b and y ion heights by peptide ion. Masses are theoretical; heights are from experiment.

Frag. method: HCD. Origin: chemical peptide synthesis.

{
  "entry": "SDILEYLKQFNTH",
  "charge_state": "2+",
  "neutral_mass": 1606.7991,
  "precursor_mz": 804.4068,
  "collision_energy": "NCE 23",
  "masses": [156.0768, 203.0663, 257.1244, 316.1503, 371.1674, 429.2344, 518.2358, 525.7720, 558.2770, 590.2933, 619.3268, 646.2944, 646.8353, 703.3774, 721.3403, 726.8721, 760.8908, 774.3893, 834.4244, 887.4734, 962.5193, 1050.5367, 1090.5779, 1179.5793, 1237.6464, 1292.6633, 1351.6892, 1405.7474, 1452.7369],
  "heights": [100.00, 4.99, 39.92, 78.27, 30.86, 35.06, 29.22, 6.71, 45.29, 19.68, 9.91, 44.43, 53.32, 71.97, 47.92, 7.94, 4.49, 82.62, 35.86, 51.37, 5.86, 63.13, 16.15, 48.24, 15.49, 16.38, 14.07, 1.01, 25.22],
  "annotation": ["y_1", "b_2", "y_2", "b_3", "y_3", "b_4", "y_4", "y_8 2+", "b_5", "y_9 2+", "b_10 2+", "y_5", "y_10 2+", "y_11 2+", "b_6", "b_12 2+", "y_12 2+", "y_6", "b_7", "y_7", "b_8", "y_8", "b_9", "y_9", "b_10", "y_10", "b_11", "y_11", "b_12"]
}

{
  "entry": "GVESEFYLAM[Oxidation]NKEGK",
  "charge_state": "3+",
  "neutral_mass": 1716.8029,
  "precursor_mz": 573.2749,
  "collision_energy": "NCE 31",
  "masses": [147.1128, 157.0972, 204.1343, 286.1397, 333.1768, 361.6787, 373.1718, 397.1973, 453.7393, 461.2718, 535.2710, 575.3148, 608.8052, 649.2828, 673.3265, 716.8425, 722.3502, 781.3638, 786.3560, 793.3873, 906.4713, 1069.5347, 1216.6030, 1345.6456],
  "heights": [8.98, 100.00, 34.99, 10.79, 12.52, 3.22, 2.41, 12.95, 24.27, 6.38, 36.69, 15.56, 45.83, 1.62, 18.03, 49.37, 22.99, 70.12, 1.14, 59.52, 42.41, 22.90, 9.30, 1.49],
  "annotation": ["y_1", "b_2", "y_2", "b_3", "y_3", "y_6 2+", "b_4", "y_7 2+", "y_8 2+", "y_4", "y_9 2+", "y_5", "y_10 2+", "b_6", "y_11 2+", "y_12 2+", "y_6", "y_13 2+", "b_14 2+", "y_7", "y_8", "y_9", "y_10", "y_11"]
}

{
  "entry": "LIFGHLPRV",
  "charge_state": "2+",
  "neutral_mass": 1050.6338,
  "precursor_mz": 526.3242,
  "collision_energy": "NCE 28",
  "masses": [118.0863, 227.1754, 274.1874, 311.1952, 339.7059, 371.2401, 374.2438, 413.2401, 431.2653, 467.7847, 469.7822, 484.3242, 568.3242, 621.3831, 678.4045, 681.4083, 825.4730, 938.5571],
  "heights": [0.36, 29.00, 1.10, 19.02, 14.84, 23.68, 2.21, 100.00, 1.68, 2.50, 23.10, 18.15, 7.73, 15.09, 34.40, 6.73, 89.75, 3.38],
  "annotation": ["y_1", "b_2", "y_2", "y_5 2+", "y_6 2+", "y_3", "b_3", "y_7 2+", "b_4", "b_8 2+", "y_8 2+", "y_4", "b_5", "y_5", "y_6", "b_6", "y_7", "y_8"]
}